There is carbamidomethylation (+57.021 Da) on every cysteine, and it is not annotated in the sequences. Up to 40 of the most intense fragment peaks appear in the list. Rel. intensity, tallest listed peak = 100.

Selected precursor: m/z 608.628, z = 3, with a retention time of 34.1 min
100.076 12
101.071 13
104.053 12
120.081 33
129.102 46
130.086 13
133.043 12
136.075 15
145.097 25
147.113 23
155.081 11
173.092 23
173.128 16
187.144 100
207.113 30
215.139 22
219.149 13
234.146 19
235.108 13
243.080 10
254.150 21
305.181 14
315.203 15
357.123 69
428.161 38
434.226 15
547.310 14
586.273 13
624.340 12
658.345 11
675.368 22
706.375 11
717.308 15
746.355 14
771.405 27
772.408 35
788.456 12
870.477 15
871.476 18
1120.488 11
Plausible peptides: {"TLFDKVDAGMCGPEGVK": "80%"}
Ions assigned:
mz,ion
187.144,a2
129.102,y1-H2O
120.081,Imm-F
147.113,y1
215.139,b2
746.355,y7
130.086,y1-NH3
104.053,Imm-M
133.043,Imm-C(cam)
1120.488,y11

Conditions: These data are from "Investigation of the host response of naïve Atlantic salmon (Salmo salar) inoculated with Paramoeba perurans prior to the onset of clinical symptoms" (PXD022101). The sample was prepared from Salmo salar. Sample details: material: blood serum. Proteolysis: trypsin. How were the spectra acquired? On Q Exactive, using HCD.